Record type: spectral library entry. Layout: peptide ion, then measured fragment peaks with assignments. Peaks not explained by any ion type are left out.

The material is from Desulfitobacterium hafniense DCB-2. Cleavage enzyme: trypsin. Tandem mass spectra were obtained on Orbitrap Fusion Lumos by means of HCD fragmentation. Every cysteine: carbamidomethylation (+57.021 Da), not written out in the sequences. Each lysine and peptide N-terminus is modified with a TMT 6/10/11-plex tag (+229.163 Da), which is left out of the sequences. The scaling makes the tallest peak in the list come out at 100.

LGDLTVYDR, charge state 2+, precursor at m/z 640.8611
136.077; 34 immonium Y
158.094; 14 y1-NH3
175.120; 100 y1
230.172; 100 tag ion
273.121; 15 y2-NH3
315.262; 15 a1
343.257; 13 b1
400.279; 9 b2
436.186; 13 y3-NH3
453.213; 6 y3
515.307; 55 b3
628.391; 21 b4
711.428; 13 b5-H2O
729.440; 38 b5
766.414; 45 y6
800.515; 6 a6
828.507; 17 b6
938.463; 20 y8
1106.594; 10 b8
Probability correct: 99%

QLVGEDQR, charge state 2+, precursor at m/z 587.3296
101.072; 8 immonium Q
102.056; 7 immonium E
158.094; 11 y1-NH3
175.120; 50 y1
230.172; 39 tag ion
285.169; 5 y2-H2O
286.153; 16 y2-NH3
303.180; 100 y2
330.236; 11 a1
358.232; 34 b1
443.322; 5 a2
471.317; 25 b2
570.385; 16 b3
604.273; 5 y5
627.407; 8 b4
703.342; 5 y6
728.455; 5 a5
756.450; 9 b5
816.426; 8 y7
871.477; 40 b6
Probability correct: 99%

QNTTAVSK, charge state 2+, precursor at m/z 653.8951
216.099; 4 internal-NT
230.171; 100 tag ion
330.236; 27 a1
358.231; 37 b1
376.278; 20 y1
388.185; 3 internal-NTTA
444.280; 7 a2
463.311; 45 y2
472.275; 25 b2
545.328; 10 a3
555.314; 3 b3-H2O
562.380; 22 y3
573.323; 19 b3
633.418; 24 y4
644.889; 8 parent-H2O^2+
645.382; 18 parent-NH3^2+
646.377; 7 a4
656.361; 5 b4-H2O
674.372; 27 b4
717.414; 11 a5
727.398; 9 b5-H2O
728.385; 3 b5-NH3
734.466; 21 y5
745.409; 48 b5
816.483; 9 a6
835.514; 15 y6
844.478; 34 b6
931.511; 10 b7
932.526; 5 y7-NH3
949.556; 25 y7
Probability correct: 99%

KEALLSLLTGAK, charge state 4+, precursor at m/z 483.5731
159.077; 12 internal-TG
230.171; 23 tag ion
358.741; 16 b2^2+
376.278; 48 y1
394.260; 37 b3^2+
447.316; 35 y2
450.803; 61 b4^2+
504.337; 61 y3
507.345; 64 b5^2+
541.856; 61 b6-H2O^2+
550.861; 100 b6^2+
587.375; 4 y4-H2O
598.398; 22 b7-H2O^2+
605.386; 46 y4
607.403; 23 b7^2+
663.946; 4 b8^2+
700.458; 7 y5-H2O
787.516; 3 b3
900.597; 8 b4
1013.683; 6 b5
1082.705; 6 b6-H2O
1100.711; 10 b6
Probability correct: 99%

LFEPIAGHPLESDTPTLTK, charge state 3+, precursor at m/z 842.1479
110.072; 86 immonium H
120.082; 7 immonium F
167.094; 19 internal-GH-CO
181.099; 6 internal-TP-H2O
183.151; 51 internal-PI-CO
195.089; 7 internal-GH
199.109; 8 internal-TP
211.146; 24 internal-PI
230.172; 93 tag ion
235.121; 8 internal-HP
315.262; 21 a1
340.189; 14 internal-EPI
343.257; 36 b1
376.279; 44 y1
462.330; 7 a2
476.264; 6 internal-PIAGH
477.327; 38 y2
490.327; 35 b2
542.249; 7 internal-PLESD
547.815; 9 b8^2+
590.412; 16 y3
591.374; 21 a3
619.370; 100 b3
691.460; 14 y4
716.423; 23 b4
770.503; 7 y5-H2O
788.513; 78 y5
801.513; 21 a5
829.508; 41 b5
872.551; 8 a6
889.562; 24 y6
900.545; 40 b6
957.567; 88 b7
1004.588; 9 y7
1066.632; 18 a8
1091.622; 12 y8
1094.626; 14 b8
1220.661; 12 y9
1430.800; 12 y11
Probability correct: 99%